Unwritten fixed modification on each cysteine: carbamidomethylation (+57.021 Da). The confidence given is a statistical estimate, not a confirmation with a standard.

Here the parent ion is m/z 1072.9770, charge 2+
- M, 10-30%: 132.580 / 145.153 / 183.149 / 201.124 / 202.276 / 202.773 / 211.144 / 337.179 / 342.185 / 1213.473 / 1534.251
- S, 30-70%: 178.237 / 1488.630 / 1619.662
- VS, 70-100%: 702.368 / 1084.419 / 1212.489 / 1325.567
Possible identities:
* DISPIMYLQSDCETSTER | highly likely
Molecular formula: C88H141N23O35S2 | Matched intensity: 63% | Protein match: Fucosyltransferase (LOC113494688, A0A7E5VKS1) | Taxon: Trichoplusia ni | Precursor neutral mass: 2143.939 Da | Order not shown by the fragments: D1-I5, S10-R18
Explained peaks: y9 = 1084.419, y10 = 1212.489, y11 = 1325.567, y12 = 1488.630, y13 = 1619.662, a2 = 201.124, int. PI-CO = 183.149, int. PI = 211.144, int. PIM = 342.185

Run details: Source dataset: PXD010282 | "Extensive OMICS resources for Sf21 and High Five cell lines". Organisms in this study: Spodoptera frugiperda and Trichoplusia ni. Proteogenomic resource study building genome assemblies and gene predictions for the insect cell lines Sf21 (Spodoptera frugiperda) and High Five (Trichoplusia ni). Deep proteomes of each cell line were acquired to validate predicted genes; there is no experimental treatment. The sample: strain: High Five; material: cells; extract: tryptic peptides, high pH reversed-phase prefractionated; method: MaxQuant Andromeda peak list, HCD FTMS. Protease used: trypsin. The software merged each recognised isotope cluster into one peak at charge 1.